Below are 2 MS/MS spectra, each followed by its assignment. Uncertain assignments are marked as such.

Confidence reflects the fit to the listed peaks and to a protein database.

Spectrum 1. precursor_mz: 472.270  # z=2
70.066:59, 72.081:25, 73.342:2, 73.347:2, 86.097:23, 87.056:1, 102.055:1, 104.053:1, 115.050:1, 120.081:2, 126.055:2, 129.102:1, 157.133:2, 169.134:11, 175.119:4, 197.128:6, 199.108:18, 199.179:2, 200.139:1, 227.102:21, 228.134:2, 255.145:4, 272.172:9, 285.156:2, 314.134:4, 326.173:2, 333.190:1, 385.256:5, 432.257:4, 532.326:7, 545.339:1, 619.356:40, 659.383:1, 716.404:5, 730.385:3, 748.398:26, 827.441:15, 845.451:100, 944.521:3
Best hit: NLGLSLGNR
Confidence: less likely, 30%
Peak identities:
L/I immonium	86.097
a1	87.056
y1	175.119
a2	200.139
b2	228.134
b3	285.156
y6	659.383
y7	716.404

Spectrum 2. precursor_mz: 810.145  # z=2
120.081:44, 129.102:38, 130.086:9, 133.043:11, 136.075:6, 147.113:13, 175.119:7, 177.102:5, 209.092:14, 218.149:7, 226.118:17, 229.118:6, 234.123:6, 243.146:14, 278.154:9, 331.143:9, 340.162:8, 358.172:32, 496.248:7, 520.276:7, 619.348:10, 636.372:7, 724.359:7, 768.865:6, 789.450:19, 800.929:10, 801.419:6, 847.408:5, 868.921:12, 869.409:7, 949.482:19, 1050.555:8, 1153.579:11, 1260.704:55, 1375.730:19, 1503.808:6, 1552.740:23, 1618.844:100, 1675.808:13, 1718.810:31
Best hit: no reliable match

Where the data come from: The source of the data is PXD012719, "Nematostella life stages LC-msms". The sample originates from Nematostella vectensis. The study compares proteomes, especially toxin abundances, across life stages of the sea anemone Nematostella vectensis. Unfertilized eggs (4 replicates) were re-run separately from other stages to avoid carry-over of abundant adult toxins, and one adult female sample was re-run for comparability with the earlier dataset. The proteins were cleaved with trypsin. The instrument was Q Exactive. The software merged each recognised isotope cluster into one peak at charge 1.